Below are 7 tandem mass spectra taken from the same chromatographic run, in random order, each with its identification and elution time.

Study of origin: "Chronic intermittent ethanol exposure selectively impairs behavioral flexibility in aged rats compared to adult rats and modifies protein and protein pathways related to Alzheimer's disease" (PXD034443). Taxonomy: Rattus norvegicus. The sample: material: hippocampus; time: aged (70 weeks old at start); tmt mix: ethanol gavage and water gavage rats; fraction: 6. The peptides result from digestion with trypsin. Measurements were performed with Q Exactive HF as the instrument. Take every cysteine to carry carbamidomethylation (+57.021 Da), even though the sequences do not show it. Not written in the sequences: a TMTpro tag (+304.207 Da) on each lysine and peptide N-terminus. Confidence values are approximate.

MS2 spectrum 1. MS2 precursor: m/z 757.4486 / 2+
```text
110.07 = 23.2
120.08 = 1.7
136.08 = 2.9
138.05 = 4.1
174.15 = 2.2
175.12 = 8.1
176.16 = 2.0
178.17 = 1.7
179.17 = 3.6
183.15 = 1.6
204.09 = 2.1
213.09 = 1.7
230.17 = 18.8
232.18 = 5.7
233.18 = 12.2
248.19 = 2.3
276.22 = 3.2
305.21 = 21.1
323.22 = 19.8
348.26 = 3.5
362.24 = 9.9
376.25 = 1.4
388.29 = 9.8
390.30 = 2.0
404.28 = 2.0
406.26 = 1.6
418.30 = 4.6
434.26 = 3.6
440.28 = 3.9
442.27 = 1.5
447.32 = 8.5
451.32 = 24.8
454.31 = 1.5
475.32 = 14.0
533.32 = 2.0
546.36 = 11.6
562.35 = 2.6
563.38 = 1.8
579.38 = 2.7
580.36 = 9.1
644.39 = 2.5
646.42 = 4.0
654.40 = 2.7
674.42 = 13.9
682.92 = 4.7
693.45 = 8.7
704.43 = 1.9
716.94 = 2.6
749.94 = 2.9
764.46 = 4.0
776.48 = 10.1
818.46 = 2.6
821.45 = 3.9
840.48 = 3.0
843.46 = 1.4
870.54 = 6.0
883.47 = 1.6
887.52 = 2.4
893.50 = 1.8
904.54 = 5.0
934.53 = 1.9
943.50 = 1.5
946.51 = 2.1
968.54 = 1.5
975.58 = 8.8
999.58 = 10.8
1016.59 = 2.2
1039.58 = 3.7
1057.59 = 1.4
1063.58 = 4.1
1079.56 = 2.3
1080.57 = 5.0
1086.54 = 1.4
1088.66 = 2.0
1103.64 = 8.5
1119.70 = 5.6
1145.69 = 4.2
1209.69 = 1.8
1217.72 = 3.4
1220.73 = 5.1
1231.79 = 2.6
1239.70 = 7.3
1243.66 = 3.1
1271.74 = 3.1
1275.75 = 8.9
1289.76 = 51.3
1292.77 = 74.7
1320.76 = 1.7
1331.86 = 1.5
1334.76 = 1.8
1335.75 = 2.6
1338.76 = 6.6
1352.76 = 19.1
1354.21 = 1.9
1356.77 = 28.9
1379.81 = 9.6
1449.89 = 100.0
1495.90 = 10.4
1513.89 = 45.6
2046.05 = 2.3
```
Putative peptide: GIAQM[+15.9949]LEK - 99%
Fragment annotation: 451.32 is y1 +K, 580.36 is y2 +E, 693.45 is y3 +L, 840.48 is y4 +M[+15.9949], 968.54 is y5 +Q, 1039.58 is y6 +A, 362.24 is b1 +G, 475.32 is b2 +I, 546.36 is b3 +A, 674.42 is b4 +Q, 821.45 is b5 +M[+15.9949], 934.53 is b6 +L, 1063.58 is b7 +E, 562.35 is y2-H2O, 776.48 is y4-CH4SO, 904.54 is y5-CH4SO, 975.58 is y6-CH4SO, 1088.66 is y7-CH4SO, 870.54 is b6-CH4SO, 999.58 is b7-CH4SO, 447.32 is a2, 646.42 is a4, 1513.89 is prec, 305.21 is whole tag
RT: 53.0 min

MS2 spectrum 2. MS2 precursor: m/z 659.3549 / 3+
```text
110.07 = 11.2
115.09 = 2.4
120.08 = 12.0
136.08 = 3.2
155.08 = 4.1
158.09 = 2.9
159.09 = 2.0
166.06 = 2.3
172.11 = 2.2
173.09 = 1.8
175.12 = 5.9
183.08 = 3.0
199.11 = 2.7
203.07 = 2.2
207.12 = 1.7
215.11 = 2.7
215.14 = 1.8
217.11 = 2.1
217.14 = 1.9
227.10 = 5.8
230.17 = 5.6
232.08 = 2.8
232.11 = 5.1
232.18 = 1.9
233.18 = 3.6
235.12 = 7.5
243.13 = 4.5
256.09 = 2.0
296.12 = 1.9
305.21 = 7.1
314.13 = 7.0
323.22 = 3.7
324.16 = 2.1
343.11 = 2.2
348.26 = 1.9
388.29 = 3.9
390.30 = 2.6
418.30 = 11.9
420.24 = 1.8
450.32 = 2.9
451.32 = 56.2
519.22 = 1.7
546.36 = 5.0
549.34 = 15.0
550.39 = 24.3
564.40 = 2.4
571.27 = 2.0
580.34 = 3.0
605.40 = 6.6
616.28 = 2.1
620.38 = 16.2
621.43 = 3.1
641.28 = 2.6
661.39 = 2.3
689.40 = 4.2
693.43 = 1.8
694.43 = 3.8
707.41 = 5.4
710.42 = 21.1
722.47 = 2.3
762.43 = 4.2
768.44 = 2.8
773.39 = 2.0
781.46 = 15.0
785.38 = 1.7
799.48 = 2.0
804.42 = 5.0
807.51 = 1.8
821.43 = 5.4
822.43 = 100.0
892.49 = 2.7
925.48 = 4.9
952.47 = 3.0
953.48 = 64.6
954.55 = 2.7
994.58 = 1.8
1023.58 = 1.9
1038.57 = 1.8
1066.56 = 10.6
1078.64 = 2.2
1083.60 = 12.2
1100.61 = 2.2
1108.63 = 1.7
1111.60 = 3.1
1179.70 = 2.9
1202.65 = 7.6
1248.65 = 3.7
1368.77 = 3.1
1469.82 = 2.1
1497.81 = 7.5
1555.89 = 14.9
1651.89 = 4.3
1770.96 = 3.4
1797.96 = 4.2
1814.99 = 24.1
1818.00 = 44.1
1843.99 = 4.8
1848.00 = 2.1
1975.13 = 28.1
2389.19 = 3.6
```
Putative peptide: LMASDMIEACVK - 99%
Fragment annotation: 451.32 is y1 +K, 550.39 is y2 +V, 710.42 is y3 +C, 781.46 is y4 +A, 1023.58 is y6 +IE, 418.30 is b1 +L, 549.34 is b2 +M, 620.38 is b3 +A, 707.41 is b4 +S, 822.43 is b5 +D, 953.48 is b6 +M, 1066.56 is b7 +I, 892.49 is y5-H2O, 689.40 is b4-H2O, 804.42 is b5-H2O, 390.30 is a1, 925.48 is a6, 1038.57 is a7, 203.07 is int SD, 215.14 is int IE-CO, 232.08 is int AC, 243.13 is int IE, 305.21 is whole tag
RT: 78.8 min

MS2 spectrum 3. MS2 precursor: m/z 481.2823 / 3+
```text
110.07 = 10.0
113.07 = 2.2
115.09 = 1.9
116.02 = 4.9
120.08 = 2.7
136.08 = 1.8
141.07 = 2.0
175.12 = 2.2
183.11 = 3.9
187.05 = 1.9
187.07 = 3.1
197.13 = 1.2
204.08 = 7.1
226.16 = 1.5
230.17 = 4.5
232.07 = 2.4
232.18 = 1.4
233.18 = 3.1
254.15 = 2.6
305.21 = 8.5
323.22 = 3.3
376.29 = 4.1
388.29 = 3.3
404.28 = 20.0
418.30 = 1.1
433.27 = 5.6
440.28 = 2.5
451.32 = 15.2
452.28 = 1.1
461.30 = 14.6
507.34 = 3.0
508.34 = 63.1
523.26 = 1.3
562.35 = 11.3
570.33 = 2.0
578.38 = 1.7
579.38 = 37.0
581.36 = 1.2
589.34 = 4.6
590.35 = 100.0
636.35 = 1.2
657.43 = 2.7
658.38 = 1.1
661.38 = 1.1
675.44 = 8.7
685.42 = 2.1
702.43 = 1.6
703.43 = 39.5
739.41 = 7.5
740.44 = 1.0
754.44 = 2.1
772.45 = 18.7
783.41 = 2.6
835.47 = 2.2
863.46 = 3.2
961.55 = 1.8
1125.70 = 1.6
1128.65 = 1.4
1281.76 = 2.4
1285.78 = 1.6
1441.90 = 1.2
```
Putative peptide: VGELCAGK - 99%
Fragment annotation: 451.32 is y1 +K, 226.16 is y1++, 508.34 is y2 +G, 579.38 is y3 +A, 739.41 is y4 +C, 404.28 is b1 +V, 461.30 is b2 +G, 590.35 is b3 +E, 703.43 is b4 +L, 863.46 is b5 +C, 835.47 is y5-NH3, 685.42 is b4-H2O, 376.29 is a1, 562.35 is a3, 675.44 is a4, 187.07 is int GE, 204.08 is int CA-CO, 232.07 is int CA, 305.21 is whole tag
RT: 49.7 min

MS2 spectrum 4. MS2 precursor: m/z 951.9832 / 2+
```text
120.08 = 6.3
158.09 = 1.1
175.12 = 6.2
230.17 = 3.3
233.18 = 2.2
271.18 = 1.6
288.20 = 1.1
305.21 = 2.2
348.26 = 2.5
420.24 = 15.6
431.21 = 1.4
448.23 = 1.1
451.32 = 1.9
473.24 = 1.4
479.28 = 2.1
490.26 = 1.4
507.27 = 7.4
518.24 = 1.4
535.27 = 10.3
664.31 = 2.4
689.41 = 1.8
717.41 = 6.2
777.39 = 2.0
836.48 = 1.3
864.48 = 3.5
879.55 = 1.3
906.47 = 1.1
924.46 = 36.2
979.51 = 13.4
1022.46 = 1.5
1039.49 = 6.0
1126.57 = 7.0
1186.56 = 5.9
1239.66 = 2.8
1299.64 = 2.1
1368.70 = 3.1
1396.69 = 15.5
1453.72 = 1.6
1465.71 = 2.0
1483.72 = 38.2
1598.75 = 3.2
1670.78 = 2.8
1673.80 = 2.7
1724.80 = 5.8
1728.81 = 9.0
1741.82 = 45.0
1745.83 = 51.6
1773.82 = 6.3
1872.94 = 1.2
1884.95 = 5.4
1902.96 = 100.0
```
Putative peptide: DSPLFDFIESCLR - 99%
Fragment annotation: 175.12 is y1 +R, 288.20 is y2 +L, 448.23 is y3 +C, 535.27 is y4 +S, 664.31 is y5 +E, 777.39 is y6 +I, 924.46 is y7 +F, 1039.49 is y8 +D, 1186.56 is y9 +F, 1299.64 is y10 +L, 1396.69 is y11 +P, 1483.72 is y12 +S, 420.24 is b1 +D, 507.27 is b2 +S, 717.41 is b4 +PL, 864.48 is b5 +F, 979.51 is b6 +D, 1126.57 is b7 +F, 1239.66 is b8 +I, 1368.70 is b9 +E, 158.09 is y1-NH3, 271.18 is y2-NH3, 431.21 is y3-NH3, 518.24 is y4-NH3, 1022.46 is y8-NH3, 1465.71 is y12-H2O, 479.28 is a2, 689.41 is a4, 836.48 is a5, 1902.96 is prec, 473.24 is int PLFD, 120.08 is immonium F, 305.21 is whole tag
RT: 102.9 min

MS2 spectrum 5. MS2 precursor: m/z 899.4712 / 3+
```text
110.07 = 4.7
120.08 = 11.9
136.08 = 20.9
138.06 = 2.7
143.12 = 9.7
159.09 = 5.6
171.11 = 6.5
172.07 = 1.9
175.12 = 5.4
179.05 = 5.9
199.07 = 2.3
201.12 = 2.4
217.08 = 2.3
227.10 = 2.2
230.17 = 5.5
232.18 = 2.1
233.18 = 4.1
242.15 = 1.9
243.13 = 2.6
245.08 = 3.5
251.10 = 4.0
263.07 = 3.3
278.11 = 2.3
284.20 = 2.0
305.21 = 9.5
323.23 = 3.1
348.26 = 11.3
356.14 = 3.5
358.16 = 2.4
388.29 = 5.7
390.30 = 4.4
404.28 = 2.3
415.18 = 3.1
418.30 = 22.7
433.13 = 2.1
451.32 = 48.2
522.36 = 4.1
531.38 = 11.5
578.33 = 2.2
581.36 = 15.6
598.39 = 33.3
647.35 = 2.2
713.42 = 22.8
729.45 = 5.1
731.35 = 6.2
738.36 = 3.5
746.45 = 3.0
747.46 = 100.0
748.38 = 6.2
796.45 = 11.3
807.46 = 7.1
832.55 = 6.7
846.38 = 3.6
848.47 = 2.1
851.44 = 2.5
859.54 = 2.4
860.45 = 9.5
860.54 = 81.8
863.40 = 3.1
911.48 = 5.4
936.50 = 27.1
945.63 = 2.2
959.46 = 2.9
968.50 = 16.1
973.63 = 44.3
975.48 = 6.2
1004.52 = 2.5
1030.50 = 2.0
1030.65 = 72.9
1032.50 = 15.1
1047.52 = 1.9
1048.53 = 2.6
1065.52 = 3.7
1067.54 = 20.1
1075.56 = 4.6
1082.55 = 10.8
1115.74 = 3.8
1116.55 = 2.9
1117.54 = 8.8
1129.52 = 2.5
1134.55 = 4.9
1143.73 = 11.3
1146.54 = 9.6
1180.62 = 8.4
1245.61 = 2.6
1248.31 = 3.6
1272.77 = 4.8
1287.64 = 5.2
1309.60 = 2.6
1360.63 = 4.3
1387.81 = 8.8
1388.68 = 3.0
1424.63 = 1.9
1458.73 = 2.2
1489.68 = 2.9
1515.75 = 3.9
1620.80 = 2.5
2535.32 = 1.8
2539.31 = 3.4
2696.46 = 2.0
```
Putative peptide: LLTDILGIEDYNGDM[+15.9949]DFK - 99%
Fragment annotation: 451.32 is y1 +K, 598.39 is y2 +F, 713.42 is y3 +D, 860.45 is y4 +M[+15.9949], 975.48 is y5 +D, 1032.50 is y6 +G, 1146.54 is y7 +N, 1309.60 is y8 +Y, 1424.63 is y9 +D, 418.30 is b1 +L, 531.38 is b2 +L, 747.46 is b4 +TD, 860.54 is b5 +I, 973.63 is b6 +L, 1030.65 is b7 +G, 1143.73 is b8 +I, 1272.77 is b9 +E, 1387.81 is b10 +D, 581.36 is y2-NH3, 796.45 is y4-CH4SO, 911.48 is y5-CH4SO, 968.50 is y6-CH4SO, 1082.55 is y7-CH4SO, 1129.52 is y7-NH3, 1245.61 is y8-CH4SO, 1360.63 is y9-CH4SO, 1489.68 is y10-CH4SO, 729.45 is b4-H2O, 390.30 is a1, 832.55 is a5, 945.63 is a6, 1115.74 is a8, 143.12 is int LG-CO, 171.11 is int LG, 172.07 is int NG, 199.07 is int TD-H2O, 217.08 is int TD, 243.13 is int IE, 245.08 is int ED, 263.07 is int DM[+15.9949], 278.11 is int YN, 284.20 is int ILG, 358.16 is int IED, 415.18 is int GIED, 120.08 is immonium F, 136.08 is immonium Y, 305.21 is whole tag
RT: 102.7 min

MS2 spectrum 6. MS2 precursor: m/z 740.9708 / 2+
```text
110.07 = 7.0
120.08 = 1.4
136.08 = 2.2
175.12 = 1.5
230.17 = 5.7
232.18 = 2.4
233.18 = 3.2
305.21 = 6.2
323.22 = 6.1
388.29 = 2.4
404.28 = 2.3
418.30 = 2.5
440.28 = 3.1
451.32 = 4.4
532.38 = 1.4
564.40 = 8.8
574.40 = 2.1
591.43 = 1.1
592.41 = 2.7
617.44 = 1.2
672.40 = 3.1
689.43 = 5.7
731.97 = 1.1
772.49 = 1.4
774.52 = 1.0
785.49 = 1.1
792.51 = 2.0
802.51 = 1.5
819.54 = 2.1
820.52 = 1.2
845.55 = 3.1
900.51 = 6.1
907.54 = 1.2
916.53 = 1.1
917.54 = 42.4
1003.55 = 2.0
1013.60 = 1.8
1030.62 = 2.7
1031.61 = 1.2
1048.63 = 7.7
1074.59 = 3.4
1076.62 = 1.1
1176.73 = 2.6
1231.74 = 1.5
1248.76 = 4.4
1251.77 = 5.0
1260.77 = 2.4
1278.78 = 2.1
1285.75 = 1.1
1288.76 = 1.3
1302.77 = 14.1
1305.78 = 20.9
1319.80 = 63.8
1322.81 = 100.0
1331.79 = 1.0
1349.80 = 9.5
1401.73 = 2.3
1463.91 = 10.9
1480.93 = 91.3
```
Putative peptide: IRDIDLK - 99%
Fragment annotation: 451.32 is y1 +K, 564.40 is y2 +L, 792.51 is y4 +ID, 907.54 is y5 +D, 418.30 is b1 +I, 574.40 is b2 +R, 689.43 is b3 +D, 802.51 is b4 +I, 917.54 is b5 +D, 1030.62 is b6 +L, 672.40 is b3-NH3, 785.49 is b4-NH3, 900.51 is b5-NH3, 1013.60 is b6-NH3, 774.52 is a4, 731.97 is prec-H2O++, 1480.93 is prec, 305.21 is whole tag
RT: 51.8 min

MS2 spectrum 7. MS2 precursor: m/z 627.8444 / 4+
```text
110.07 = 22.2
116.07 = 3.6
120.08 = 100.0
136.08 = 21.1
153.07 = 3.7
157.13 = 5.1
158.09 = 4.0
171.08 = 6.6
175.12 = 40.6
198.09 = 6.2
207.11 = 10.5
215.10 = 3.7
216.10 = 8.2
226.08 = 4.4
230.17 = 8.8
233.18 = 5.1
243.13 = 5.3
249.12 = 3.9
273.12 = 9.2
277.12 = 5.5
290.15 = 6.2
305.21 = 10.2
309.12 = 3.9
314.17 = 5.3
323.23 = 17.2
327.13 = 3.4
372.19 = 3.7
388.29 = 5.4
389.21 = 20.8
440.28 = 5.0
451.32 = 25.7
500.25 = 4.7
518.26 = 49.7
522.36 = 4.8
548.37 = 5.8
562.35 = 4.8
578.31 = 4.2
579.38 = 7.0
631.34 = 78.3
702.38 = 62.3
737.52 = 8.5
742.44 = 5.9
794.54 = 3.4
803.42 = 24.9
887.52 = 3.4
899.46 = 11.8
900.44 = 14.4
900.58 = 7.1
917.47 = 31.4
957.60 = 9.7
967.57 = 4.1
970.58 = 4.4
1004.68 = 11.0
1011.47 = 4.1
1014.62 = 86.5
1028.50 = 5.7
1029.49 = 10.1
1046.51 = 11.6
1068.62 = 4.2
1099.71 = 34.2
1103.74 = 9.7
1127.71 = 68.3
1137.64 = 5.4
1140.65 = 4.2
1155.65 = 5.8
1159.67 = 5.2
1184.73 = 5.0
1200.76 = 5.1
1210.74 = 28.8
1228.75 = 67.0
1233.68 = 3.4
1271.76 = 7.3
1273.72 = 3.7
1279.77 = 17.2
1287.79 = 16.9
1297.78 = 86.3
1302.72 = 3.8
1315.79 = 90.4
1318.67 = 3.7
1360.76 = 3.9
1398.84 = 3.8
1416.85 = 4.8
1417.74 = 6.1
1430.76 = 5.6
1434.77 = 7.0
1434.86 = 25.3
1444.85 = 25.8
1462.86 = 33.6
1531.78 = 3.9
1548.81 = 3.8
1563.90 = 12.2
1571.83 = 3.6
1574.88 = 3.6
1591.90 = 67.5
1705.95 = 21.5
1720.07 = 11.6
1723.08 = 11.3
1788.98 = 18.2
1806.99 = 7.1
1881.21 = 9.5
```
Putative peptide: KYGGITSFENTAIEVDR - 99%
Fragment annotation: 175.12 is y1 +R, 290.15 is y2 +D, 389.21 is y3 +V, 518.26 is y4 +E, 631.34 is y5 +I, 702.38 is y6 +A, 803.42 is y7 +T, 917.47 is y8 +N, 1046.51 is y9 +E, 737.52 is b1 +K, 900.58 is b2 +Y, 957.60 is b3 +G, 1014.62 is b4 +G, 1127.71 is b5 +I, 1228.75 is b6 +T, 1315.79 is b7 +S, 1462.86 is b8 +F, 1591.90 is b9 +E, 1705.95 is b10 +N, 1806.99 is b11 +T, 158.09 is y1-NH3, 273.12 is y2-NH3, 372.19 is y3-NH3, 500.25 is y4-H2O, 899.46 is y8-H2O, 900.44 is y8-NH3, 1028.50 is y9-H2O, 1029.49 is y9-NH3, 1210.74 is b6-H2O, 1297.78 is b7-H2O, 1444.85 is b8-H2O, 1574.88 is b9-NH3, 1788.98 is b11-H2O, 1099.71 is a5, 1200.76 is a6, 1287.79 is a7, 1434.86 is a8, 1563.90 is a9, 198.09 is int NT-H2O, 215.10 is int VD, 216.10 is int NT, 243.13 is int IE, 249.12 is int FE-CO, 277.12 is int FE, 314.17 is int AIE, 120.08 is immonium F, 136.08 is immonium Y, 305.21 is whole tag
RT: 66.6 min